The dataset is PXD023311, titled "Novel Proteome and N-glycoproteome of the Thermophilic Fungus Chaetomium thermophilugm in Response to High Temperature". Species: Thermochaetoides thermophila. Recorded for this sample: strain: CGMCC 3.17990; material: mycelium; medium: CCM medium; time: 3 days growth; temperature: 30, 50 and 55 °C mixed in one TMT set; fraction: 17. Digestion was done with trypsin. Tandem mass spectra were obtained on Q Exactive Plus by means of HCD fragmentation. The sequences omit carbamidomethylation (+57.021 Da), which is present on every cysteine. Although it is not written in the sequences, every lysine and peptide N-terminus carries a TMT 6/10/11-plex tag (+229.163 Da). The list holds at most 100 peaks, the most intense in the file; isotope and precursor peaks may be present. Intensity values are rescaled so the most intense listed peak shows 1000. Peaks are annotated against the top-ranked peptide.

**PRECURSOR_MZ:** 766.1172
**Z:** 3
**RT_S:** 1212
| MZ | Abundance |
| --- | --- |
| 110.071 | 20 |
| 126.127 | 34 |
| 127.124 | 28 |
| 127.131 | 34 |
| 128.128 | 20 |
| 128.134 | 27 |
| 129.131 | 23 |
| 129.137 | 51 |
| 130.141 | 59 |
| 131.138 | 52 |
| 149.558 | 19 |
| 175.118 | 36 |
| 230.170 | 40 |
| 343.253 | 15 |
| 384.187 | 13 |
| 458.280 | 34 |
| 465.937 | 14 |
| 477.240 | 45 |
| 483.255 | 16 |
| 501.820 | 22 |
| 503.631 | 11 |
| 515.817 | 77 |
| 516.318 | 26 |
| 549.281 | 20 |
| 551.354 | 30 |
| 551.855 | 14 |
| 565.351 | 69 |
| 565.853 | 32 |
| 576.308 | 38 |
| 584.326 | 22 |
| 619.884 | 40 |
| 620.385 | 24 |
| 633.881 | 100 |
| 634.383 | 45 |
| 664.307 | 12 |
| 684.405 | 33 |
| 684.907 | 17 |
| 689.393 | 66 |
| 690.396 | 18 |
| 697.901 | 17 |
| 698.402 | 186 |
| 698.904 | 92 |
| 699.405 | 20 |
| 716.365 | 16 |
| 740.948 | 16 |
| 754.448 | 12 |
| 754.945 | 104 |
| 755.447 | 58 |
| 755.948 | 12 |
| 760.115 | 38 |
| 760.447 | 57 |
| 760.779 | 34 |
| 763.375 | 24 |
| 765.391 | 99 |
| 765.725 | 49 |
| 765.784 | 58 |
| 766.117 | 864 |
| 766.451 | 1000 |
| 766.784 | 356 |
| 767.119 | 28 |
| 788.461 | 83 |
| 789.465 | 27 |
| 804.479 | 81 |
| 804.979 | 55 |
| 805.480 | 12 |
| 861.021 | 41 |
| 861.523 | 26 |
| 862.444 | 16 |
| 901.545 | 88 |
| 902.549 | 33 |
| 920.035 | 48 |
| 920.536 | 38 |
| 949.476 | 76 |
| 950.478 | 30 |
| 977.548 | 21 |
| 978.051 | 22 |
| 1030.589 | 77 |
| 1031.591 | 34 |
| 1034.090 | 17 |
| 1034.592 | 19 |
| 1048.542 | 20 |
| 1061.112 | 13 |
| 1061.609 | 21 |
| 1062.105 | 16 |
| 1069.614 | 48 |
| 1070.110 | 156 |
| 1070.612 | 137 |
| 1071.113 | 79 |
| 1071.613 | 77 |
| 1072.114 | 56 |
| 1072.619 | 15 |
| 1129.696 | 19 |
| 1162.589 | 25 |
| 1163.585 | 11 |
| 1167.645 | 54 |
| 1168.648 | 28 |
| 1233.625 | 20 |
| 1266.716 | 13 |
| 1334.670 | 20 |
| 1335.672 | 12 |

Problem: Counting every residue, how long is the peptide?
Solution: It contains 17 residues.

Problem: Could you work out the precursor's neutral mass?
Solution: Neutral mass: 2295.330 Da; formula: (m/z − 1.00728) × 3.

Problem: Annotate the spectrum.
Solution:
y1 175.118
y5 477.240
y6 576.308
y7 689.393
y8 788.461
y9 901.545
y10 1030.589
y11 1167.645
y11++ 584.326
y12 1266.716
y15++ 920.035
y16++ 977.548
b1 343.253
b2 458.280
b5++ 515.817
b6 1129.696
b6++ 565.351
b7++ 633.881
b8++ 698.402
b9++ 754.945
b10++ 804.479
b11++ 861.021
b16++ 1061.609
p-H2O+++ 760.115
p+++ 766.117
immonium H 110.071
cleaved tag 230.170
reporter ion 126.127
reporter ion 127.124
reporter ion 127.131
reporter ion 128.128
reporter ion 128.134
reporter ion 129.131
reporter ion 129.137
reporter ion 130.141
reporter ion 131.138
b5++ 13C 516.318
b6++ 13C 565.853
b7++ 13C 634.383
y7 13C 690.396
b8++ 13C 698.904
b8++ 13C2 699.405
b9++ 13C 755.447
b9++ 13C2 755.948
p-H2O+++ 13C 760.447
p-H2O+++ 13C2 760.779
p+++ 13C 766.451
p+++ 13C2 766.784
p+++ 13C3 767.119
y8 13C 789.465
b10++ 13C 804.979
b10++ 13C2 805.480
b11++ 13C 861.523
y9 13C 902.549
y15++ 13C 920.536
y16++ 13C 978.051
y10 13C 1031.591
b16++ 13C 1062.105
y11 13C 1168.648

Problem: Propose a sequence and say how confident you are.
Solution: IDKSQVHEIVLVGGSTR (very high)

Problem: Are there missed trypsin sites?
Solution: Yes: after K3 (1 in all).

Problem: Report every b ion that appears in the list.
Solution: b1, b2, b5, b6, b7, b8, b9, b10, b11 and b16.

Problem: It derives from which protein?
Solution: Heat shock protein 70-like protein (CTHT_0007430, G0RYP6, Chaetomium thermophilum), residues 324 to 340.